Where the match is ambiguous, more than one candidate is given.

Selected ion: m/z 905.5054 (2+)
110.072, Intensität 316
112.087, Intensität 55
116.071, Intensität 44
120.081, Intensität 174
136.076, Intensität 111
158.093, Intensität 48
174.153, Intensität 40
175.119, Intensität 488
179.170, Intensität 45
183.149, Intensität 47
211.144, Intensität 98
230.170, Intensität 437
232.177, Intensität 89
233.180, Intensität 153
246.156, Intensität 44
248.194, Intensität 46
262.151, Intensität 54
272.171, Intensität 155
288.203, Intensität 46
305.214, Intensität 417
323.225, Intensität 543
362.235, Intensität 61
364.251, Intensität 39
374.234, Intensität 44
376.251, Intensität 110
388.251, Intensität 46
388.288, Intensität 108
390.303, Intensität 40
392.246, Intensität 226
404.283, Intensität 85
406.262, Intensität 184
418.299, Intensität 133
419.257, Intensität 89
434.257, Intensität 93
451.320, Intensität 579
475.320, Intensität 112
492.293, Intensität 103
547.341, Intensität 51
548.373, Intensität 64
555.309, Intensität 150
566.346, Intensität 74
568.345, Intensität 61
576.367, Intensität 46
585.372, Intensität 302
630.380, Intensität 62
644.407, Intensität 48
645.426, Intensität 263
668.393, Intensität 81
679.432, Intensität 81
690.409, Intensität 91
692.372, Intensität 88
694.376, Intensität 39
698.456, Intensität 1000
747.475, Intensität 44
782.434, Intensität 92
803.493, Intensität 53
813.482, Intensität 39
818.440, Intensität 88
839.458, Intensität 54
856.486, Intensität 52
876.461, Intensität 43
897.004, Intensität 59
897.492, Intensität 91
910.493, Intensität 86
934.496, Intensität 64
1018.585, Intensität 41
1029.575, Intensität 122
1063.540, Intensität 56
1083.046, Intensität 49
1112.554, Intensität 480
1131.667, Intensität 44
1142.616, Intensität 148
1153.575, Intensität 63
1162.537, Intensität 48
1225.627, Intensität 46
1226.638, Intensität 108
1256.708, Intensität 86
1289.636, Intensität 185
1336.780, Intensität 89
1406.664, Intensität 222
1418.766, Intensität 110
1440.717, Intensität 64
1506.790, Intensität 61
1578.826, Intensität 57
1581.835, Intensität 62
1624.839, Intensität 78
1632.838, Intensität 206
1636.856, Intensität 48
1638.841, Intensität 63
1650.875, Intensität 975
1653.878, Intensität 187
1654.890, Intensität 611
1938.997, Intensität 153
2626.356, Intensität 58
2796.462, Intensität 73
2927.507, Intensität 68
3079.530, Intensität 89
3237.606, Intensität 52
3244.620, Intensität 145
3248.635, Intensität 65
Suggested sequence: (+304.21)-SYLNGASDIPLISR
Match probability: 99%
Calculated mass: 1808.9957 Da | Error: +0.3 ppm | Bonds covered: 11 of 13 | Protein match: Medium-chain acyl-CoA ligase ACSF2, mitochondrial (LOC103057323, A0A9F2RDH4) | Taxon: Python bivittatus | Neutral mass: 1808.996 Da
Peak labels: 698.456 y(6), 175.119 y(1), 1112.554 b(8), 305.214 cleaved tag, 585.372 y(5), 392.246 b(1), 555.309 b(2), 1142.616 y(11), 136.076 Y immonium, 1418.766 y(13), 782.434 b(4), 910.493 b(6), 668.393 b(3), 568.345 y(5)-NH3, 112.087 R-NH3 immonium, 839.458 b(5), 262.151 y(2), 158.093 y(1)-NH3, 1225.627 b(9), 813.482 y(7), 364.251 a(1)

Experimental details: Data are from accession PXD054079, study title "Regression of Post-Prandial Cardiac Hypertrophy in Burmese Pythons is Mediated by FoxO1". Taxonomy: Python bivittatus. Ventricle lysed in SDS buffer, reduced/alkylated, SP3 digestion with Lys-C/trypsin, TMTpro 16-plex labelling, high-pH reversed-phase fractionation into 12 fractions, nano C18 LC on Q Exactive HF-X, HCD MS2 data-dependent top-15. Sample conditions: material: heart ventricle tissue; mixed: pooled feeding timepoints (TMT multiplex). Digestion of the proteins employed trypsin. Instrument of acquisition: Q Exactive HF-X. Peaks come from MaxQuant's processed lists, in which most multiply charged fragments are given as 1+.